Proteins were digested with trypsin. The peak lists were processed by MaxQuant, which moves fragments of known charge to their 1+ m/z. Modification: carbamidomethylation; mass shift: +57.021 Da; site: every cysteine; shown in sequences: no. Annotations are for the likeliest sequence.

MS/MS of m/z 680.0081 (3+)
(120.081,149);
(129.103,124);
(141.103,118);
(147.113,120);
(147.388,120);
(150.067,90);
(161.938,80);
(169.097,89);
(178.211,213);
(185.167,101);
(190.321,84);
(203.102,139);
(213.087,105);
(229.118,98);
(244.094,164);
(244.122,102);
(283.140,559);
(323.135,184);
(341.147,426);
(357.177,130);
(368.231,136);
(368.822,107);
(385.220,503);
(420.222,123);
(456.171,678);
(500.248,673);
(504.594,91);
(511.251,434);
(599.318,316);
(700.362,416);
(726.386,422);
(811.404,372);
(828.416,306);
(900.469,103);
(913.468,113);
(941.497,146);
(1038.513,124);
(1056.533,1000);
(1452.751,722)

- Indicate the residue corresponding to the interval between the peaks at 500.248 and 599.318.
  The residue mass of valine (V) is 99.068, which matches the gap of 99.070.

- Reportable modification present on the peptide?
  Yes. Modification entry: deamidation on N15.

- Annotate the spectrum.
  129.103 (y1-H2O); 141.103 (internal PA-CO); 147.113 (y1); 169.097 (internal PA); 203.102 (a2); 213.087 (b2-H2O); 229.118 (internal DL); 244.094 (internal QD); 283.140 (internal PAN); 341.147 (b3-H2O); 357.177 (internal QDL); 385.220 (y3); 456.171 (b4-H2O); 500.248 (y4); 511.251 (internal PANID); 599.318 (y5); 700.362 (y6); 726.386 (y13++); 811.404 (y7-NH3); 828.416 (y7); 941.497 (y8); 1038.513 (y9-H2O); 1056.533 (y9)

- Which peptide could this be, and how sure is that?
  #1 ETQDLPANIDIQTVN(+0.98)THK, near certain, 99%

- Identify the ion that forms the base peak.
  Assignment for m/z 1056.533: y9, i.e. the last 9 residues (DIQTVNTHK), charge 1+.

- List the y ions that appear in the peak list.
  y1, y3, y4, y5, y6, y7, y8, y9 and y13.

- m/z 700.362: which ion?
  You are looking at y6 at m/z 700.362, which corresponds to the last 6 residues (TVNTHK), charge 1+.

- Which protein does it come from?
  Protein 4.1 homolog isoform X1 (LOC118277426, A0A9R0DGM8, Spodoptera frugiperda), residues 2690 to 2707; the same sequence is also encoded elsewhere (other genes: 2).